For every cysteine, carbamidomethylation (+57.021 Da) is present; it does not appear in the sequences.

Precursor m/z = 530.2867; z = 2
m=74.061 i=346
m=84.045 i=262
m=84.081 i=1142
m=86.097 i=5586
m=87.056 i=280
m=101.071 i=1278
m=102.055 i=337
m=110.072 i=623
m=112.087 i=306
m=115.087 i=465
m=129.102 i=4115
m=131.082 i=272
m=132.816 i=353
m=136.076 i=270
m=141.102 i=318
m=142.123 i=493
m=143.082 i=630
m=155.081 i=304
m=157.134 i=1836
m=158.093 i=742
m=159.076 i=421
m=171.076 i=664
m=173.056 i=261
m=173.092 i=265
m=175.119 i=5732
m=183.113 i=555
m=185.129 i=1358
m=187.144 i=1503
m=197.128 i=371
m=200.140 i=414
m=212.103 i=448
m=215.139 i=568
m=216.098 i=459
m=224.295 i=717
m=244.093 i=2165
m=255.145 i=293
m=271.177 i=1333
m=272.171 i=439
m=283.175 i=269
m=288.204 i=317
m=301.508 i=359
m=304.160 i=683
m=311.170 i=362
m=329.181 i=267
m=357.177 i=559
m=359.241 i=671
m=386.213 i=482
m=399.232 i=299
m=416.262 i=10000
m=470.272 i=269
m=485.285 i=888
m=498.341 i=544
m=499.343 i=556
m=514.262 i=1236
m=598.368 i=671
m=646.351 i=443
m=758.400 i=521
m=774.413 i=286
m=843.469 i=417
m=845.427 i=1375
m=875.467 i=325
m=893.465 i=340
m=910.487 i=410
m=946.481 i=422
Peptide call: ITSCLVNPR
Chance of being right: 0.99
Mods: only the fixed ones; Chemical formula: C44H78N14O14S; Monoisotopic mass: 1058.5543 Da; Error: +4.3 ppm; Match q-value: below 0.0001; Protein match: NADPH-dependent 2,4-dienoyl-CoA reductase (OGH68_19155, A0ABY6I8Q9); Location: 363-371; Taxon: Streptomyces peucetius; Stretches of unproven order: none
Peak labels: y1 175.119; y2 272.171; y3 386.213; y4 485.285; y5 598.368; y6 758.400; y7 845.427; y8 946.481; b2 215.139; y1-NH3 158.093; y2-NH3 255.145; b2-H2O 197.128; a2 187.144; internal VNP 311.170; imm. T 74.061; imm. L/I 86.097; imm. N 87.056; imm. R-NH3 112.087

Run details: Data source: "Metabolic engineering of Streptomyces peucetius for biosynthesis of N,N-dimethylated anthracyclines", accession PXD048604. The sample was sourced from Streptomyces peucetius subsp. caesius. Proteins were digested with trypsin. The spectra come from Q Exactive HF, and fragmentation was by HCD.